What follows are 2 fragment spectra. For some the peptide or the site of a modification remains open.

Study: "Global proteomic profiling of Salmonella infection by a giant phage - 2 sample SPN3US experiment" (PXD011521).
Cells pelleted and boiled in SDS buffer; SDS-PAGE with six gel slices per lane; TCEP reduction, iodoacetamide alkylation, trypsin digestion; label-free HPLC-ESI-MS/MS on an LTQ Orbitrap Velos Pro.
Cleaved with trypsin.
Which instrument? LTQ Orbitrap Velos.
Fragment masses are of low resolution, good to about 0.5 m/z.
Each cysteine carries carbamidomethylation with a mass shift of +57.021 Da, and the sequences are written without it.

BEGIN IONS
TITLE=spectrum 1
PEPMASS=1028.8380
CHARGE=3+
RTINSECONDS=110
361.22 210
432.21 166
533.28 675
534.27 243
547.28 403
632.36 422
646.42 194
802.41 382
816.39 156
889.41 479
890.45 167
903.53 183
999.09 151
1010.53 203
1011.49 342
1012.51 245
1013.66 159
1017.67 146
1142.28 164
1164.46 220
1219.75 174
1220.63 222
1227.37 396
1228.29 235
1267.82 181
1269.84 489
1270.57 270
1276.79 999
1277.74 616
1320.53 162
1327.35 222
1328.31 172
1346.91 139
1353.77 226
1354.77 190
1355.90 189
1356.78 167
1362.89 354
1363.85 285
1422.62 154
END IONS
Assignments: 361.22: y3 +GER, 432.21: y4 +A, 533.28: y5 +T, 632.36: y6 +V, 802.41: y8 +GL, 889.41: y9 +S, 1017.67: y10 +Q, 1164.46: y11 +F, 903.53: y16^2, 1422.62: b13, 1142.28: b20^2, 1227.37: b22^2 +GL, 1276.79: b23^2 +V, 1327.35: b24^2 +T, 1362.89: b25^2 +A, 1267.82: b23-H2O^2, 534.27: y5+i, 890.45: y9+i
Call: HEIISEAEAEVAE(me)IQEQFQSGLVTAGER (10%) or HE(me)IISEAEAEVAEIQEQFQSGLVTAGER (5%) or HEIISE(me)AEAEVAEIQEQFQSGLVTAGER (5%) or HEIISEAE(me)AEVAEIQEQFQSGLVTAGER (5%)
Too few site-determining ions to place the modification firmly.

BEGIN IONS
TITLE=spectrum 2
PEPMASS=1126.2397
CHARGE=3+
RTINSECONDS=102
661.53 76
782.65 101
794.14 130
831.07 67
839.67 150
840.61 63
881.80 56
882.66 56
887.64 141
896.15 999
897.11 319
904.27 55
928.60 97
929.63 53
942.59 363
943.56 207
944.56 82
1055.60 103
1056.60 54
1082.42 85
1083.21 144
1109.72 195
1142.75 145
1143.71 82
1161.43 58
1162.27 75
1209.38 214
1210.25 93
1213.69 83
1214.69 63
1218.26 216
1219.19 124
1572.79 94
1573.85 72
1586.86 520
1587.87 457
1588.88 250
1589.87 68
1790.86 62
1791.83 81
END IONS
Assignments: 942.59: y8, 1055.60: y9 +L, 1142.75: y10 +S, 1213.69: y11 +A, 1586.86: y14 +PEF, 794.14: y14^2, 661.53: b12^2, 782.65: b14^2 +LE, 839.67: b15^2 +N, 1790.86: b16 +L, 896.15: b16^2, 1082.42: b19^2 +PEF, 1218.26: b22^2 +ASL, 943.56: y8+i, 1056.60: y9+i, 1143.71: y10+i, 1214.69: y11+i, 1587.87: y14+i, 1791.83: b16+i
Call: HHQTYVNNANAALENLPEFASLPVEE(me)LITK (20%) or HHQTYVNNANAALENLPEFASLPVE(me)ELITK (20%)
Too few site-determining ions to place the modification firmly.